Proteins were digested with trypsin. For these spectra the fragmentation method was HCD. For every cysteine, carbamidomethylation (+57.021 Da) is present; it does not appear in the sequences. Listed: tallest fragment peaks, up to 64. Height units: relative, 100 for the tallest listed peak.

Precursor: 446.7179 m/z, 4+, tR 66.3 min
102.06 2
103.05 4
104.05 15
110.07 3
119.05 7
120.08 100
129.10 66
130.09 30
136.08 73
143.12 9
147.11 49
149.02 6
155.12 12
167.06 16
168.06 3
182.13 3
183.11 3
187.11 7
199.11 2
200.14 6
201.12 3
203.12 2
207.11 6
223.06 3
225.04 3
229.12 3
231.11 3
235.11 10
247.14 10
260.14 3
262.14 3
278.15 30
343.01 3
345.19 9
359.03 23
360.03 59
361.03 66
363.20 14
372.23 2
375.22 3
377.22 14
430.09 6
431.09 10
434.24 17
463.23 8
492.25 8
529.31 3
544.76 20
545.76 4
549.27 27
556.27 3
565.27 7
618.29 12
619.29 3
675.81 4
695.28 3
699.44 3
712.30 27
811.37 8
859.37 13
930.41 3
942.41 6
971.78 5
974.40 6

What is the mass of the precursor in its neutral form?
The calculation (m/z − 1.00728) × 4 returns 1782.842 Da.

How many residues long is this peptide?
Number of residues: 14.

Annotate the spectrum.
ion	m/z
y1 +K	147.11
y2 +M	278.15
y3 +V	377.22
y4 +D	492.25
y7++ +RNY	463.23
y8++ +Y	544.76
y9++ +F	618.29
y10++ +D	675.81
b2 +KA	200.14
b3 +Y	363.20
b4 +A	434.24
b5 +D	549.27
b9++	565.27
y1-H2O	129.10
y1-NH3	130.09
y2-H2O	260.14
b2-H2O	182.13
b2-NH3	183.11
b3-H2O	345.19
b9-H2O++	556.27
internal VM-CO	203.12
internal AY-CO	207.11
internal VM	231.11
internal AY	235.11
imm(M)	104.05
imm(F)	120.08
imm(Y)	136.08

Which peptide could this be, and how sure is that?
KAYADFYRNYDVMK
Confidence: almost certain

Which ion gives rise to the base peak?
m/z 120.08 is labelled imm(F), which refers to the immonium ion of phenylalanine.

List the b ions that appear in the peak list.
b2, b3, b4, b5 and b9.

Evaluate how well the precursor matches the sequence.
The theoretical value, m/z 446.7173, yields a relative error of +1.4 ppm.